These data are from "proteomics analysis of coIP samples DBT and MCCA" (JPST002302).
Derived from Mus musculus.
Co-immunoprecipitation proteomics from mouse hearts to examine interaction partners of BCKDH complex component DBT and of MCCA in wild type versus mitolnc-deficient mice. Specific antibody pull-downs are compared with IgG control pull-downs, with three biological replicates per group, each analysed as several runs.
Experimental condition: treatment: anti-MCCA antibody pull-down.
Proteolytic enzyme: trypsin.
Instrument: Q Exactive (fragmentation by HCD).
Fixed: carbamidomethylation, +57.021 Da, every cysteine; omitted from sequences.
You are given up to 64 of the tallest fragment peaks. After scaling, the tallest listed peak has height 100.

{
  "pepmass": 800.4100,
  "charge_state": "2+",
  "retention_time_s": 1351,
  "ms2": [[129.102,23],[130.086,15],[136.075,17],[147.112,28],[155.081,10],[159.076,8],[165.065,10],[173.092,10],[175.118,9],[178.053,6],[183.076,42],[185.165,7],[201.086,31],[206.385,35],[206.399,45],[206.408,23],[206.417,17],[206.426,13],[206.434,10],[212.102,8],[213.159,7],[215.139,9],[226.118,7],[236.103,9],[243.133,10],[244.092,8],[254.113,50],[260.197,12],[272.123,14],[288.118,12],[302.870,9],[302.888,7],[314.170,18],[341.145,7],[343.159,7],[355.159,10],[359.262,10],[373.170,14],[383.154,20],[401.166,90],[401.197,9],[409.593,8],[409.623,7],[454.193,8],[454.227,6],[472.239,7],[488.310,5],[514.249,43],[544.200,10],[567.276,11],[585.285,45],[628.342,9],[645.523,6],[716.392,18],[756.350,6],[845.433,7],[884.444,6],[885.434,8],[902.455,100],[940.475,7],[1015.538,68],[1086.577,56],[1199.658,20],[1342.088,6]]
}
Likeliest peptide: [+42.0106]-ASAELALGENNEVLK (confidence 85%)
PTMs: acetylation on the N-terminus
Formula: C68H114N18O26
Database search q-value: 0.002
Species: Mus musculus
Precursor neutral mass: 1598.805 Da
Stretches of unproven order: A1-S2
Marked peaks:
y(1) +K	147.112
y(2) +L	260.197
y(3) +V	359.262
y(4) +E	488.310
y(6) +NN	716.392
y(7) +E	845.433
y(8) +G	902.455
y(9) +L	1015.538
y(10) +A	1086.577
y(11) +L	1199.658
b(2) +[+42.0106]-AS	201.086
b(3) +A	272.123
b(4) +E	401.166
b(5) +L	514.249
b(6) +A	585.285
y(1)-H2O	129.102
y(1)-NH3	130.086
y(8)-NH3	885.434
b(2)-H2O	183.076
b(3)-H2O	254.113
b(4)-H2O	383.154
b(6)-H2O	567.276
a(2)	173.092
a(4)	373.170
internal-SA	159.076
internal-VL-CO	185.165
internal-VL	213.159
internal-EL-CO	215.139
internal-EL	243.133
internal-EN	244.092
internal-SAE	288.118
internal-AEL	314.170
internal-NEV	343.159